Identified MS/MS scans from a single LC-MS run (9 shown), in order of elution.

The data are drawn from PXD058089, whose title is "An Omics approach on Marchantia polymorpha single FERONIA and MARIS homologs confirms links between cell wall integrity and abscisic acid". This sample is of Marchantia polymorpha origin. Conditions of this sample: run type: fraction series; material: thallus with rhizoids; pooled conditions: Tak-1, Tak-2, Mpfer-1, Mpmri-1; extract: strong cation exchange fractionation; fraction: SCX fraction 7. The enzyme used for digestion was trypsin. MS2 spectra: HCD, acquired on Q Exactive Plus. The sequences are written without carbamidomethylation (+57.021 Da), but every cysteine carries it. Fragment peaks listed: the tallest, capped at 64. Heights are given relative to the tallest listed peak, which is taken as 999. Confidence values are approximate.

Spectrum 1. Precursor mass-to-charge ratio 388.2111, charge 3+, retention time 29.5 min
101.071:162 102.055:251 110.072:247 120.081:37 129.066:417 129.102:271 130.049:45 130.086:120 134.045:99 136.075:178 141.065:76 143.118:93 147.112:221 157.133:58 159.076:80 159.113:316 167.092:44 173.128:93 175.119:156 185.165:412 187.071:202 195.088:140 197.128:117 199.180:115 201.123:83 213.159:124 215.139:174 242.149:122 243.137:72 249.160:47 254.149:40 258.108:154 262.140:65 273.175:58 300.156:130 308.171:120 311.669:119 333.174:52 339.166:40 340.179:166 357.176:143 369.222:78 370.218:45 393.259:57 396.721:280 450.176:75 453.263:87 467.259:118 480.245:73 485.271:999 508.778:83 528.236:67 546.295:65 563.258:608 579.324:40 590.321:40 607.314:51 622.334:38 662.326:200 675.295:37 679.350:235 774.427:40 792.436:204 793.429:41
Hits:
1) AGEILGHPPGSK (0.99)
Formula: C51H83N15O16
Calculated mass: 1161.6142 Da
Source protein: fumarate hydratase (AXG93_1660s1030, A0A176VTA3)
Order taken from the database: P8-S11
Assigned peaks: 147.112 (y1), 485.271 (y5), 243.137 (y5++), 622.334 (y6), 311.669 (y6++), 679.350 (y7), 340.179 (y7++), 792.436 (y8), 396.721 (y8++), 453.263 (y9++), 546.295 (y11++), 129.066 (b2), 258.108 (b3), 129.102 (y1-H2O), 130.086 (y1-NH3), 467.259 (y5-H2O), 662.326 (y7-NH3), 774.427 (y8-H2O), 508.778 (y10-H2O++), 101.071 (a2), 159.076 (int(GE-CO)), 167.092 (int(GH-CO)), 187.071 (int(GE)), 195.088 (int(GH)), 300.156 (int(GEI)), 308.171 (int(LGH)), 339.166 (int(PPGS)), 102.055 (imm. E), 110.072 (imm. H)

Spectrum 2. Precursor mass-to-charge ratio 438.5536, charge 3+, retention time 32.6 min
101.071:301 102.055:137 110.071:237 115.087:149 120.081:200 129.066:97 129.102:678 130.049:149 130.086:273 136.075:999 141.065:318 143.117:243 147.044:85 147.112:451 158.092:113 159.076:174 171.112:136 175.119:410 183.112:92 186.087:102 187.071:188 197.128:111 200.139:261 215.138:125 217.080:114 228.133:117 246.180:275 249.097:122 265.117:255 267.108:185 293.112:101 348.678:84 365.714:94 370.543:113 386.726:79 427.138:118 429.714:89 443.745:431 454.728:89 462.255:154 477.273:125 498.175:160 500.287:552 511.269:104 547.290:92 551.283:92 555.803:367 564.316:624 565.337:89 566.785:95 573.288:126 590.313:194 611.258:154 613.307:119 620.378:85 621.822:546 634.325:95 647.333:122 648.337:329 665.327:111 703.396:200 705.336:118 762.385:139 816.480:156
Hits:
1) ACEHLIQSEVK (0.99)
Formula: C55H92N16O19S
Calculated mass: 1312.6445 Da
Source protein: Inositol-1-monophosphatase (AXG93_960s1130, A0A176VF29)
Order taken from the database: A1-E3, S8-E9
Assigned peaks: 147.112 (y1), 246.180 (y2), 462.255 (y4), 590.313 (y5), 703.396 (y6), 816.480 (y7), 477.273 (y8++), 498.175 (b4), 611.258 (b5), 129.102 (y1-H2O), 130.086 (y1-NH3), 573.288 (y5-NH3), 427.138 (int(CEH)), 101.071 (imm. Q), 102.055 (imm. E), 110.071 (imm. H)

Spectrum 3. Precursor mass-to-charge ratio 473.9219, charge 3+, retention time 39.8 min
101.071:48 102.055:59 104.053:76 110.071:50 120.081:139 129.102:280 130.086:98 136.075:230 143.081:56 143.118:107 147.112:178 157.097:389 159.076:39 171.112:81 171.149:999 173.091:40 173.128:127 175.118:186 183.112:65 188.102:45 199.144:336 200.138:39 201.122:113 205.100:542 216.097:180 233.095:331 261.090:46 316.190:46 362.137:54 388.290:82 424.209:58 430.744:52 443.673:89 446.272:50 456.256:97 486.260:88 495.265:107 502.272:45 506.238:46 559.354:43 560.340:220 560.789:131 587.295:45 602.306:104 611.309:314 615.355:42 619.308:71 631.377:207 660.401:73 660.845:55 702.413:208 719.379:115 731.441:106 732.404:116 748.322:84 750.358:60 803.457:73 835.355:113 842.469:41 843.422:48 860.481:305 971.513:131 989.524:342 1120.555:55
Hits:
1) VVTMEGTAAGDKLK (0.99)
Formula: C60H106N16O21S
Calculated mass: 1418.7439 Da
Order taken from the database: G10-D11, K12-L13
Assigned peaks: 147.112 (y1), 388.290 (y3), 560.340 (y5), 631.377 (y6), 316.190 (y6++), 702.413 (y7), 803.457 (y8), 860.481 (y9), 430.744 (y9++), 989.524 (y10), 495.265 (y10++), 1120.555 (y11), 560.789 (y11++), 611.309 (y12++), 660.845 (y13++), 199.144 (b2), 129.102 (y1-H2O), 130.086 (y1-NH3), 842.469 (y9-H2O), 971.513 (y10-H2O), 486.260 (y10-H2O++), 602.306 (y12-H2O++), 171.149 (a2), 143.081 (int(AA)), 159.076 (int(GT)), 173.091 (int(TA)), 173.128 (int(VT-CO)), 183.112 (int(VT-H2O)), 201.122 (int(VT)), 205.100 (int(TM-CO)), 233.095 (int(TM)), 261.090 (int(ME)), 362.137 (int(TME)), 102.055 (imm. E), 104.053 (imm. M)

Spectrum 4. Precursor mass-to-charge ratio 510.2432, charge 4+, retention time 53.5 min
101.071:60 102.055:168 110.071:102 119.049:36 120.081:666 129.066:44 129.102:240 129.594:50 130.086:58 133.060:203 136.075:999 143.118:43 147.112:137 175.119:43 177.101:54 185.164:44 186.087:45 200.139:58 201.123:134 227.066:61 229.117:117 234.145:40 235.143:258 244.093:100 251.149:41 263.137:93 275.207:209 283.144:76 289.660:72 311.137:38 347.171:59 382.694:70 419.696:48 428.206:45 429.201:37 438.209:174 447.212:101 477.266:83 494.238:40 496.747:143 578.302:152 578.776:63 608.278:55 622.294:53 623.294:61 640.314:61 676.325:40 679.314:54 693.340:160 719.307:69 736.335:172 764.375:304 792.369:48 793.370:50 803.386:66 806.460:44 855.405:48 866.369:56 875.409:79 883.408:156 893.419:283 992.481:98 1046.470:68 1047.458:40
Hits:
1) DQLHNAGFYVEADTSDKK (0.99)
Formula: C88H132N24O32
Calculated mass: 2036.9439 Da
Order taken from the database: D1-Q2, L3-H4, S15-D16
Assigned peaks: 147.112 (y1), 275.207 (y2), 477.266 (y4), 289.660 (y5++), 693.340 (y6), 347.171 (y6++), 764.375 (y7), 382.694 (y7++), 893.419 (y8), 447.212 (y8++), 992.481 (y9), 496.747 (y9++), 244.093 (b2), 494.238 (b4), 608.278 (b5), 679.314 (b6), 736.335 (b7), 883.408 (b8), 1046.470 (b9), 129.102 (y1-H2O), 130.086 (y1-NH3), 129.594 (y2-NH3++), 875.409 (y8-H2O), 438.209 (y8-H2O++), 227.066 (b2-NH3), 719.307 (b7-NH3), 866.369 (b8-NH3), 855.405 (a8), 129.066 (int(AG)), 186.087 (int(NA)), 201.123 (int(VE-CO)), 229.117 (int(VE)), 235.143 (int(YV-CO)), 251.149 (int(LH)), 263.137 (int(YV)), 283.144 (int(FY-CO)), 311.137 (int(FY)), 101.071 (imm. Q), 102.055 (imm. E), 110.071 (imm. H), 120.081 (imm. F), 136.075 (imm. Y)

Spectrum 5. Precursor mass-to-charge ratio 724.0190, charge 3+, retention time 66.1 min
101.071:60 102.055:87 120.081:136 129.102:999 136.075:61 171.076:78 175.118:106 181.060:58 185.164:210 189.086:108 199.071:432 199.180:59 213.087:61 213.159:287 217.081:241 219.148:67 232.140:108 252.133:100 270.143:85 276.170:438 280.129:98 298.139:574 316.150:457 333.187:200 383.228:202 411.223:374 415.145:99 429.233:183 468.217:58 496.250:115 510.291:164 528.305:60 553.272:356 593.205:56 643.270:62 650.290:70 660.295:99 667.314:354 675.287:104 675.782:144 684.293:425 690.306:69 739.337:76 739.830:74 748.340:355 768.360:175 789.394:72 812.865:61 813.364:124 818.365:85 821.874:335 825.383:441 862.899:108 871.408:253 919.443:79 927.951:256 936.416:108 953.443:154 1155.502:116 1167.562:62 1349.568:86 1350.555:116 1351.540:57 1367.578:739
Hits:
1) ESVLVFKPDSDQGTNGYTGR (0.99)
Formula: C93H144N26O34
Calculated mass: 2169.0338 Da
Order taken from the database: E1-S2, P8-D9, S10-D11
Assigned peaks: 175.118 (y1), 232.140 (y2), 333.187 (y3), 496.250 (y4), 553.272 (y5), 667.314 (y6), 768.360 (y7), 825.383 (y8), 953.443 (y9), 1155.502 (y11), 1367.578 (y13), 684.293 (y13++), 748.340 (y14++), 821.874 (y15++), 871.408 (y16++), 927.951 (y17++), 217.081 (b2), 316.150 (b3), 429.233 (b4), 528.305 (b5), 650.290 (y6-NH3), 936.416 (y9-NH3), 468.217 (y9-H2O++), 1349.568 (y13-H2O), 1350.555 (y13-NH3), 675.287 (y13-H2O++), 675.782 (y13-NH3++), 739.337 (y14-H2O++), 739.830 (y14-NH3++), 812.865 (y15-H2O++), 813.364 (y15-NH3++), 862.899 (y16-NH3++), 199.071 (b2-H2O), 298.139 (b3-H2O), 411.223 (b4-H2O), 510.291 (b5-H2O), 102.055 (a1), 189.086 (a2), 185.164 (int(VL-CO)), 213.087 (int(PD)), 213.159 (int(VL)), 276.170 (int(FK)), 415.145 (int(PDSD)), 101.071 (imm. Q), 120.081 (imm. F), 136.075 (imm. Y)

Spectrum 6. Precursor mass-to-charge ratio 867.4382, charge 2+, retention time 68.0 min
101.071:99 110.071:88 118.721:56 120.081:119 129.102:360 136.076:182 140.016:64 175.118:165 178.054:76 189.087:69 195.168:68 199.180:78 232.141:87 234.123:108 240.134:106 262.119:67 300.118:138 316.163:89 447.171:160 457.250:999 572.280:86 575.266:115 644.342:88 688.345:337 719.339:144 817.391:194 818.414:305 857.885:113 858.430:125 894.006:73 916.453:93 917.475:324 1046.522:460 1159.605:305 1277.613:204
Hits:
1) TSEEKIEVVFDPQGR (0.99)
Formula: C75H120N20O27
Calculated mass: 1732.8632 Da
Order taken from the database: T1-S2, P12-Q13
Assigned peaks: 175.118 (y1), 232.141 (y2), 457.250 (y4), 572.280 (y5), 719.339 (y6), 818.414 (y7), 917.475 (y8), 1046.522 (y9), 1159.605 (y10), 189.087 (b2), 447.171 (b4), 575.266 (b5), 688.345 (b6), 817.391 (b7), 916.453 (b8), 1277.613 (b11), 300.118 (b3-H2O), 858.430 (precursor-H2O++), 101.071 (imm. Q), 120.081 (imm. F)

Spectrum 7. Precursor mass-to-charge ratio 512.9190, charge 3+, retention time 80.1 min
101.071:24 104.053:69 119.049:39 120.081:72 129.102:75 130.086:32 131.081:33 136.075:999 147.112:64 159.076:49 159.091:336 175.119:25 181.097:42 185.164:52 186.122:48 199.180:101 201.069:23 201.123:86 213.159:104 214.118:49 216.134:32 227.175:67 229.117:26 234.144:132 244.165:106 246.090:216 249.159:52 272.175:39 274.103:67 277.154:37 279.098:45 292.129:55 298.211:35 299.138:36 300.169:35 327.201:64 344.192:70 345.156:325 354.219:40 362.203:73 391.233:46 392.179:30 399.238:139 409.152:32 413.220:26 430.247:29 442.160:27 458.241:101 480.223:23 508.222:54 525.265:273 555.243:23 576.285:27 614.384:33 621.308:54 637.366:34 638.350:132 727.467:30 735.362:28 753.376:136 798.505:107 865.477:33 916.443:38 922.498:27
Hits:
1) MNVIYYDLYQSK (0.99)
Formula: C71H105N15O21S
Calculated mass: 1535.7330 Da
Source protein: glycerate dehydrogenase (AXG93_3384s1960, A0A176WGK2)
Order taken from the database: M1-N2
Assigned peaks: 147.112 (y1), 234.144 (y2), 362.203 (y3), 525.265 (y4), 638.350 (y5), 753.376 (y6), 916.443 (y7), 246.090 (b2), 345.156 (b3), 458.241 (b4), 621.308 (b5), 129.102 (y1-H2O), 130.086 (y1-NH3), 216.134 (y2-H2O), 344.192 (y3-H2O), 735.362 (y6-H2O), 430.247 (a4), 185.164 (int(VI-CO)), 186.122 (int(NV-CO)), 201.123 (int(DL-CO)), 213.159 (int(VI)), 214.118 (int(NV)), 229.117 (int(DL)), 249.159 (int(IY-CO)), 277.154 (int(IY)), 279.098 (int(YD)), 292.129 (int(YQ)), 327.201 (int(NVI)), 392.179 (int(YDL)), 442.160 (int(YYD)), 555.243 (int(IYYD)), 101.071 (imm. Q), 104.053 (imm. M), 136.075 (imm. Y)

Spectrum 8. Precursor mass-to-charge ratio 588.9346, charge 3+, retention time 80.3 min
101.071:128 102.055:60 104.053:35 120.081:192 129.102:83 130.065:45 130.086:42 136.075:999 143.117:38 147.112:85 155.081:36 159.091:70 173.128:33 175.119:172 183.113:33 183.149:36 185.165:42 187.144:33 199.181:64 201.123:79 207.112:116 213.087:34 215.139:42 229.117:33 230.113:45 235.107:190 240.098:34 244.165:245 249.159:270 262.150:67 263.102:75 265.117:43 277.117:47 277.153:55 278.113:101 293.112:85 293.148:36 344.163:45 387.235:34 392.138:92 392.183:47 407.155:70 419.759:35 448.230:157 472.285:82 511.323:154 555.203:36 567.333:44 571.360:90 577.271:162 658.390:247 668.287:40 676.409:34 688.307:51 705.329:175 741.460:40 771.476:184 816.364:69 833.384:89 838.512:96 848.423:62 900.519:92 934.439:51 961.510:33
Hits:
1) YIDFEYTQQEWSR (0.99)
Formula: C81H109N19O26
Calculated mass: 1763.7791 Da
Order taken from the database: Y1-I2, F4-E5
Assigned peaks: 175.119 (y1), 262.150 (y2), 448.230 (y3), 577.271 (y4), 705.329 (y5), 833.384 (y6), 934.439 (y7), 277.153 (b2), 392.183 (b3), 668.287 (b5), 688.307 (y5-NH3), 344.163 (y5-H2O++), 816.364 (y6-NH3), 249.159 (a2), 201.123 (int(ID-CO)), 229.117 (int(ID)), 230.113 (int(TQ)), 235.107 (int(DF-CO)), 263.102 (int(DF)), 265.117 (int(YT)), 277.117 (int(FE)), 293.112 (int(EY)), 555.203 (int(DFEY)), 101.071 (imm. Q), 102.055 (imm. E), 120.081 (imm. F), 136.075 (imm. Y), 159.091 (imm. W)

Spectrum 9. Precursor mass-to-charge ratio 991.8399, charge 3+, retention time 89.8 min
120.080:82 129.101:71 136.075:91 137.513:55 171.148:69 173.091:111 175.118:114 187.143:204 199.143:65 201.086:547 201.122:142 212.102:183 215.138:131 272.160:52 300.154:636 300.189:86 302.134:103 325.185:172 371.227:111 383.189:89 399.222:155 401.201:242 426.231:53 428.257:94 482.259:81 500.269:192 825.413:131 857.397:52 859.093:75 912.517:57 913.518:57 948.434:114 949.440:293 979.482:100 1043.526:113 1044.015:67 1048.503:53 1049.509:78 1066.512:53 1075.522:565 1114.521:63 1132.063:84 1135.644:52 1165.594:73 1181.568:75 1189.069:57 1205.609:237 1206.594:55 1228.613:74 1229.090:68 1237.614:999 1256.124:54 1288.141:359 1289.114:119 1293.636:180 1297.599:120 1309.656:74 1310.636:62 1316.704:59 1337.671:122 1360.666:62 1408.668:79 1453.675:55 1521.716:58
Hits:
1) AEVVTPNLPEASMLLDGASVGTLEEM(ox)RK (0.90)
Formula: C126H213N33O45S2
Calculated mass: 2972.4835 Da
Order taken from the database: A1-E2, P6-N7, P9-L15, G17-V20, G21-K28
Assigned peaks: 979.482 (y8), 1293.636 (y12), 1408.668 (y13), 1075.522 (y20++), 1132.063 (y21++), 1237.614 (y23++), 1288.141 (y24++), 1337.671 (y25++), 201.086 (b2), 300.154 (b3), 399.222 (b4), 500.269 (b5), 129.101 (y1-H2O), 1043.526 (y20-CH4SO++), 1066.512 (y20-H2O++), 1205.609 (y23-CH4SO++), 1228.613 (y23-H2O++), 1229.090 (y23-NH3++), 482.259 (b5-H2O), 173.091 (a2), 272.160 (a3), 371.227 (a4), 171.148 (int(VV-CO)), 187.143 (int(TL-CO)), 199.143 (int(VV)), 201.122 (int(VT)), 212.102 (int(PN)), 215.138 (int(TL)), 300.189 (int(VVT)), 325.185 (int(PNL)), 401.201 (int(GTLE)), 426.231 (int(TPNL))